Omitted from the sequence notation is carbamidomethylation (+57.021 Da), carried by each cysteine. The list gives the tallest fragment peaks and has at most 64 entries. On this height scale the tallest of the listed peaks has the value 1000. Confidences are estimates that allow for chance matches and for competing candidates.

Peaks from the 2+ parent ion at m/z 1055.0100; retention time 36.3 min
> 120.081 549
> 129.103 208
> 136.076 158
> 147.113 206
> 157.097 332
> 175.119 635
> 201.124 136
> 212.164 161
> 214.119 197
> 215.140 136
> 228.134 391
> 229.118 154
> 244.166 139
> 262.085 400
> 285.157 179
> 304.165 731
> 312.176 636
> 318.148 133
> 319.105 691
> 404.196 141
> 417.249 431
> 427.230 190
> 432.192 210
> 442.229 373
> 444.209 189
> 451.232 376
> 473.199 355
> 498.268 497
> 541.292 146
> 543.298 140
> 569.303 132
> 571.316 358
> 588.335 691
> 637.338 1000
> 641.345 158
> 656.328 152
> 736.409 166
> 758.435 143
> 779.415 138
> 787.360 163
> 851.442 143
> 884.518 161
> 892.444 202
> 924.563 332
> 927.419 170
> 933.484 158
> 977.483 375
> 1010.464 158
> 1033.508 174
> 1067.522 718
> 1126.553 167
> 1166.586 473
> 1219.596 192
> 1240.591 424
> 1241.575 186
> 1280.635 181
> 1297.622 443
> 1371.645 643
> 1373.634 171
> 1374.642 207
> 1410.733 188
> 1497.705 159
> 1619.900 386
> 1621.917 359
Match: [+43.0058]-IVGELEQMVSEDVPLDHR
Assignment confidence: highly likely
Also possible: none
PTMs: carbamylation on the N-terminus; Elemental formula: C89H145N25O32S; Precursor error: -7.3 ppm; Share of listed intensity explained: 33%; Cleavages seen: 10 of 17; Protein match: Vigilin (HDLBP, Q00341); Residues: 1120-1137; Taxon: Homo sapiens; Neutral mass: 2108.005 Da; Order not fixed by the main ion series: V2-E4, L5-Q7, S10-E11, P14-D16
Interpreted peaks: 637.338: y5+ | 1067.522: y9+ | 312.176: y2+ | 175.119: y1+ | 1166.586: y10+ | 1297.622: y11+ | 1240.591: b11-H2O+ | 442.229: b4+ | 157.097: b1+ | 129.103: a1+ | 1374.642: b12+ isotope | 1241.575: b11-NH3+ | 1373.634: b12+ | 736.409: y6+ | 851.442: y7+ | 318.148: internal MVS

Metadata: Sample source (organism): Homo sapiens. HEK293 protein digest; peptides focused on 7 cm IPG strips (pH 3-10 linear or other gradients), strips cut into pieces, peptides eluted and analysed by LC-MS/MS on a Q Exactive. Conditions of this sample: run type: fraction series; strain: HEK293; material: cells; fraction: 03. The peptides result from digestion with trypsin. Fragmented by HCD.